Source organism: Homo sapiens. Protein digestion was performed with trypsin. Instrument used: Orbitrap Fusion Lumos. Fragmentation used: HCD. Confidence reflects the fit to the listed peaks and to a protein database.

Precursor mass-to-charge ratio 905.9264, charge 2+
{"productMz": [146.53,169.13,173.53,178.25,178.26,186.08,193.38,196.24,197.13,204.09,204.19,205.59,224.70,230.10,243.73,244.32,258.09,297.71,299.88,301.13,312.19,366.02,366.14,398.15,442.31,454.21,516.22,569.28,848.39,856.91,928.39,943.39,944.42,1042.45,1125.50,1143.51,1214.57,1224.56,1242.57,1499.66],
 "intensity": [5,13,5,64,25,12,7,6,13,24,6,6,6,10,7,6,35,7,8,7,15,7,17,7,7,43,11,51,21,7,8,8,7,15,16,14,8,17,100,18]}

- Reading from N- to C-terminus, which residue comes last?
  The residue is proline (P).

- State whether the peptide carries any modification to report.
  Yep: carbamidomethylation on C13.

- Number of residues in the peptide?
  16 residues in total.

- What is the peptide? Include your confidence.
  {"HYTNPSQDVTVPC[Carbamidomethyl]PVP": "99%"}

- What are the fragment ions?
  197.13 = y2-18, 230.10 = PC[Carbamidomethyl]-28 internal, 258.09 = PC[Carbamidomethyl] internal, 301.13 = b2, 312.19 = y3, 454.21 = y4-18, 516.22 = b4, 569.28 = y5, 848.39 = b15(2+), 943.39 = b8, 1042.45 = b9, 1125.50 = b10-18, 1143.51 = b10, 1224.56 = b11-18, 1242.57 = b11, 1499.66 = b13

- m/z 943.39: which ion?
  The ion b8 accounts for m/z 943.39: the first 8 residues (HYTNPSQD), charge 1+.